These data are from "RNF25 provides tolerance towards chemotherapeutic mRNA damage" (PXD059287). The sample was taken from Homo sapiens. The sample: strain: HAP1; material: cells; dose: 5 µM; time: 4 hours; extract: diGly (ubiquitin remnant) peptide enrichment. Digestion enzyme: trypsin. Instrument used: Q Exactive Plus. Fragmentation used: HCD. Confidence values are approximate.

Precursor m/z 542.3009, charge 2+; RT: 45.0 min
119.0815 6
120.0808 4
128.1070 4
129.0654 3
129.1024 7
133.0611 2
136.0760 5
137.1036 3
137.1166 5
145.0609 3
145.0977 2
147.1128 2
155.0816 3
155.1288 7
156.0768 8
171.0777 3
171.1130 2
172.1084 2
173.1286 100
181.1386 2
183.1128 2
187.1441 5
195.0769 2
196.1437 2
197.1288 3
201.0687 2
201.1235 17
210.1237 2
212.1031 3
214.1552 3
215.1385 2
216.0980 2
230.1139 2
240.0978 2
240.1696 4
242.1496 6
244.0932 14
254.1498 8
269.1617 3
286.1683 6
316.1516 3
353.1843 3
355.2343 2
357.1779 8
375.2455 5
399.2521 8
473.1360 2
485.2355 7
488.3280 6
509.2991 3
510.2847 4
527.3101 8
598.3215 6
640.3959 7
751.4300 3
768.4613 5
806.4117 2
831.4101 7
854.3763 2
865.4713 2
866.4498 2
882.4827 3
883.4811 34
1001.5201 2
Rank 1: TVDQIQLMK[Label:13C(6)15N(2)] (near certain)
PTMs: a heavy SILAC label on K9; Chemical formula: C40[13C]6H82N10[15N]2O15S; Explained intensity: 64%; Protein: Nuclear receptor coactivator 1 (NCOA1, Q15788); Residues: 73-81
Fragment ions:
  173.1286 a2
  883.4811 y7
  201.1235 b2
  244.0932 DQ internal
  357.1779 DQI internal
  399.2521 y3
  527.3101 y4
  640.3959 y5
  155.1288 y1
  485.2355 DQIQ internal
  286.1683 y2
  242.1496 QI internal
  768.4613 y6
  137.1166 y1-18
  510.2847 y4-17
  214.1552 QI-28 internal
  751.4300 y6-17
  509.2991 y4-18
  316.1516 b3
  866.4498 y7-17
  183.1128 b2-18
  216.0980 DQ-28 internal
  865.4713 y7-18
  355.2343 IQL internal